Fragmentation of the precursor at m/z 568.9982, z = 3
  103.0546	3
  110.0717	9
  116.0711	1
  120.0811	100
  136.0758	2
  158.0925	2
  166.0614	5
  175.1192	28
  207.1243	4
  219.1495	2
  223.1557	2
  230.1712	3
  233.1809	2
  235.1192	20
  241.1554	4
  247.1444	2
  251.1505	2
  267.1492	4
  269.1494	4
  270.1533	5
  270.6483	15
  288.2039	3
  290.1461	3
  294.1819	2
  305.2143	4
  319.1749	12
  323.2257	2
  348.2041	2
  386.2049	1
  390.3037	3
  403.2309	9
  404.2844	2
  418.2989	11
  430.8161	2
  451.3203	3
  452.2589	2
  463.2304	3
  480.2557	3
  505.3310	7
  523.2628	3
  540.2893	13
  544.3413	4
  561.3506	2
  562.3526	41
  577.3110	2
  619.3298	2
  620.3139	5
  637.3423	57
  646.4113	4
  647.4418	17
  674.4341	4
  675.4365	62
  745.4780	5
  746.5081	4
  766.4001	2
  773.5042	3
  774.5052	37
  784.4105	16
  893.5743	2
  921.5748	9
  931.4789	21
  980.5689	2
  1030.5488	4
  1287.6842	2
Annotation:
ion	m/z
y1	175.1192
y2	290.1461
y3	403.2309
y4	540.2893
y4++	270.6483
y5	637.3423
y5++	319.1749
y6	784.4105
y7	931.4789
y8	1030.5488
y11	1287.6842
b1	418.2989
b2	505.3310
b3	562.3526
b4	675.4365
b5	774.5052
b6	921.5748
y1-NH3	158.0925
y3-NH3	386.2049
y4-NH3	523.2628
y5-H2O	619.3298
y5-NH3	620.3139
y6-H2O	766.4001
b3-H2O	544.3413
a1	390.3037
a4	647.4418
a5	746.5081
a6	893.5743
int PH-CO	207.1243
int VF-CO	219.1495
int HL-CO	223.1557
int PH	235.1192
int VF	247.1444
int HL	251.1505
int PHL	348.2041
int PHLD	463.2304
imm H	110.0717
imm F	120.0811
whole tag	305.2143
Suggested sequence: [TMTpro]-LSGLVFFPHLDR
Match probability: 99%
Competing matches: none
Theoretical neutral mass: 1703.9684 Da
Intensity explained: 88%
Cleavages seen: 11 of 11
Order taken from the database: none

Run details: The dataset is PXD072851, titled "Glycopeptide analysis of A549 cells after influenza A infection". Peptides were generated by digestion with trypsin. The peptide ions were fragmented by HCD.